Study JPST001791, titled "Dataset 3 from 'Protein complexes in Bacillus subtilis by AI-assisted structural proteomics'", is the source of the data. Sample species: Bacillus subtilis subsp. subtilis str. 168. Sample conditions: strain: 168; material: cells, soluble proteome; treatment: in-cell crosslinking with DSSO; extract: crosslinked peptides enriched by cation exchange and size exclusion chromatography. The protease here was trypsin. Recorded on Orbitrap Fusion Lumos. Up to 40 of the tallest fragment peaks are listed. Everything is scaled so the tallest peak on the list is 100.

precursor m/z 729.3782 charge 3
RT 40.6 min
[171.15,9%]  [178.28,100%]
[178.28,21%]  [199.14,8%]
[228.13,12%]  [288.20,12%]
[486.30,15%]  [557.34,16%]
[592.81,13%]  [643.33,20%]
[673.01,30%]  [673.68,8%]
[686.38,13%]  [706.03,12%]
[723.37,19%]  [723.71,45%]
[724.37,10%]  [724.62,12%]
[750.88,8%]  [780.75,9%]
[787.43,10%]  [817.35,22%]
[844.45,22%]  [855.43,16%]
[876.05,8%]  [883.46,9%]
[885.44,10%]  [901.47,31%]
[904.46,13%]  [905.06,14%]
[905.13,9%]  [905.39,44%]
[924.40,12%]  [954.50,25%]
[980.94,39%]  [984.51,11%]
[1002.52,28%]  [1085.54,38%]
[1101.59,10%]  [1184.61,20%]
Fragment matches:
486.30 y4
557.34 y5 +A
686.38 y6 +E
787.43 y7 +T
844.45 y8 +G
901.47 y9 +G
1002.52 y10 +T
1101.59 y11 +V
855.43 b8
954.50 b9 +V
1085.54 b10 +M
1184.61 b11 +V
592.81 b11²⁺
643.33 b12²⁺ +T
750.88 b15²⁺ +GGT
883.46 y9-H2O
984.51 y10-H2O
723.37 p-H2O³⁺
723.71 p-NH3³⁺
Peptide matches:
* VIQRGDADVMVTGGTEAPLTR 98%
Mods: none | Monoisotopic mass: 2185.1161 Da | Backbone bonds with an ion: 10 of 20 | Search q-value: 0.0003